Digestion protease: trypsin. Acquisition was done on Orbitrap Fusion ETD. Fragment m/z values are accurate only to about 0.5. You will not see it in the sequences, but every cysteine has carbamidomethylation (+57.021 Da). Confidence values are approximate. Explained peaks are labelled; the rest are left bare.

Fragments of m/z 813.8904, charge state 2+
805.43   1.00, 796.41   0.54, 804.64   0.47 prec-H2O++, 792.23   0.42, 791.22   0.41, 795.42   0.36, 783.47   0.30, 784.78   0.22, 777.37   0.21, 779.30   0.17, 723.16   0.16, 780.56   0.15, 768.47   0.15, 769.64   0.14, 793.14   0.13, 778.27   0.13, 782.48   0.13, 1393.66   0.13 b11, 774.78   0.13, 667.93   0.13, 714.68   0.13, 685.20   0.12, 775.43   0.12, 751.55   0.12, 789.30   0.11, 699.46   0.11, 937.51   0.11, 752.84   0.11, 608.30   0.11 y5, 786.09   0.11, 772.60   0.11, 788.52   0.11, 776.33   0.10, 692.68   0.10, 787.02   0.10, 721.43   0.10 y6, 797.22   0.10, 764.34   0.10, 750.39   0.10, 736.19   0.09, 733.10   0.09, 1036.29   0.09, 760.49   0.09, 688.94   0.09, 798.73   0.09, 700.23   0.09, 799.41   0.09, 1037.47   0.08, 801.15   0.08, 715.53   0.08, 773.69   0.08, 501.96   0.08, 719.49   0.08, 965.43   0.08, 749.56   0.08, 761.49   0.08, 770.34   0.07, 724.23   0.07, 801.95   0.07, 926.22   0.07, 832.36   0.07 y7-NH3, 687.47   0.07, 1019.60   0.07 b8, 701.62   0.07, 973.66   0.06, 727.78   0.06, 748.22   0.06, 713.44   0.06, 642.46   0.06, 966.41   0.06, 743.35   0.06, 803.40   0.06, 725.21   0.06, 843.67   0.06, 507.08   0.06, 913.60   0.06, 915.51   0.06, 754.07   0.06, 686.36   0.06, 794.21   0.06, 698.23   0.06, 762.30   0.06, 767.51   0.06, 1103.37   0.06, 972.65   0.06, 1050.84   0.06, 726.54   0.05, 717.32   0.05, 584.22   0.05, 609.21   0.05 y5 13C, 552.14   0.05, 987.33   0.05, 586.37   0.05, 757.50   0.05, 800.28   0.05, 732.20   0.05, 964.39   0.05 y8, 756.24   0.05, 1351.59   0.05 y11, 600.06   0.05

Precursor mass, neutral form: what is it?
1625.766 Da, obtained as 2 × (m/z − 1.00728).

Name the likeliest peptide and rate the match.
QFACRDQITCISK
How sure: confident, 99%

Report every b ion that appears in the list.
b8 and b11.

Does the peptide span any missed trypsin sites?
Missed cleavage count: 1; located after R5.

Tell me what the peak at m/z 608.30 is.
The peak at m/z 608.30 is the ion y5, which here means the last 5 residues (TCISK), charge 1+.

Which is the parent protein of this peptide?
Prolow-density lipoprotein receptor-related protein 1 (Lrp1, Q91ZX7), residues 32 to 44.